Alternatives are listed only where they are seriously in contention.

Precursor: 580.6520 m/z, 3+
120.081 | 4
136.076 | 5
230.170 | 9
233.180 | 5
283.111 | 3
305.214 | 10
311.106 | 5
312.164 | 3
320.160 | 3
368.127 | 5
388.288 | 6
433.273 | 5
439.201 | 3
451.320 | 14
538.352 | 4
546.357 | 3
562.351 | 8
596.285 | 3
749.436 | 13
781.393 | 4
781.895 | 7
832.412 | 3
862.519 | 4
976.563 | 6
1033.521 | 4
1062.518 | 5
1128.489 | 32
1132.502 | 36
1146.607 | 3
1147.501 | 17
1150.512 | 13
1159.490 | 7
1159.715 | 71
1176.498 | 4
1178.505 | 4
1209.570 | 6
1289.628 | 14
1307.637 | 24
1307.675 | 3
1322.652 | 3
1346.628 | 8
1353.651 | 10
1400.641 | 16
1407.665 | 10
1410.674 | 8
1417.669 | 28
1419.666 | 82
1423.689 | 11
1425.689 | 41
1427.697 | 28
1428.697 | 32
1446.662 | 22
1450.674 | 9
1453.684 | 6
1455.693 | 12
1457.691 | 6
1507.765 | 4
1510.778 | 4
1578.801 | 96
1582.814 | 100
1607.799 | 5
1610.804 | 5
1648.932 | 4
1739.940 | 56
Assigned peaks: nothing assigned
Sequences that fit: unknown
Precursor neutral mass: 1738.934 Da

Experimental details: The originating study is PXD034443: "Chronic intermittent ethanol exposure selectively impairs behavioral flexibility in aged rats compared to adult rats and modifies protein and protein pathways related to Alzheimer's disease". Taxon: Rattus norvegicus. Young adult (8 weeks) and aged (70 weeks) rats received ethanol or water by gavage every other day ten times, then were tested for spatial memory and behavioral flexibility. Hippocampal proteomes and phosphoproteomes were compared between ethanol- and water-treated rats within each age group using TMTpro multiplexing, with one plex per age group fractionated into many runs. Conditions of this sample: material: hippocampus; time: aged (70 weeks old at start); tmt mix: ethanol gavage and water gavage rats; fraction: 20. The proteins were cleaved with trypsin. The spectra were recorded on Q Exactive HF.